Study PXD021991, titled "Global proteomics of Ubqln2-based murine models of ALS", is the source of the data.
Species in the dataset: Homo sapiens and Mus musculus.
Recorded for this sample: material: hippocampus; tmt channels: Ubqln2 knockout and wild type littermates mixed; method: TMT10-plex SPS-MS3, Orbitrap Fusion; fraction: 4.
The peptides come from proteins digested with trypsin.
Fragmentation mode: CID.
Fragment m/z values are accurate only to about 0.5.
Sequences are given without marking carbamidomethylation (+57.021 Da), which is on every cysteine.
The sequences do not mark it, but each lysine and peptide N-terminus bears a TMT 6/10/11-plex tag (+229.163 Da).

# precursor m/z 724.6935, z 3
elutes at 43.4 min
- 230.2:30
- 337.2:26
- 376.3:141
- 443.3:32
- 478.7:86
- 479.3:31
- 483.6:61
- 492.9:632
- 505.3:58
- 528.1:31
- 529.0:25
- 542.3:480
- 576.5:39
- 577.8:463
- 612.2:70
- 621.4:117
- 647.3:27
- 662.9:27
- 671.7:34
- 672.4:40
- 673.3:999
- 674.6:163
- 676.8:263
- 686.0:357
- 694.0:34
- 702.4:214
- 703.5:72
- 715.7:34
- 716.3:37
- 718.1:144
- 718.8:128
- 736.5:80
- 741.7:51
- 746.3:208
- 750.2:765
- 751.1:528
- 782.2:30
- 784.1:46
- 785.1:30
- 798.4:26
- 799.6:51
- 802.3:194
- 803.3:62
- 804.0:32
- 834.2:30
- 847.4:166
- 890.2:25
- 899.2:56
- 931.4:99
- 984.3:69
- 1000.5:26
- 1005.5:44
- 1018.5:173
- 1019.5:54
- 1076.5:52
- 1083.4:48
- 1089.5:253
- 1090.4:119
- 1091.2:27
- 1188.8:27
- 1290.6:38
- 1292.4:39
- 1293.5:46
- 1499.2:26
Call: NVCDEHVASEEPAEK, 99%
Molecular formula: C85[13C]8H148N22[15N]2O33S
Monoisotopic mass: 2171.0570 Da
What each peak is: 337.2 is y4++, 376.3 is y1, 443.3 is b2, 492.9 is b6++, 505.3 is y2, 542.3 is b7++, 576.5 is y3, 577.8 is b8++, 621.4 is b9++, 673.3 is y4, 676.8 is b10-H2O++, 686.0 is b10++, 718.1 is b4, 750.2 is b11++, 802.3 is y5, 803.3 is y5 isotope, 847.4 is b5, 931.4 is y6, 984.3 is b6, 1000.5 is y7-H2O, 1018.5 is y7, 1019.5 is y7 isotope, 1083.4 is b7, 1089.5 is y8, 1090.4 is y8 isotope, 1188.8 is y9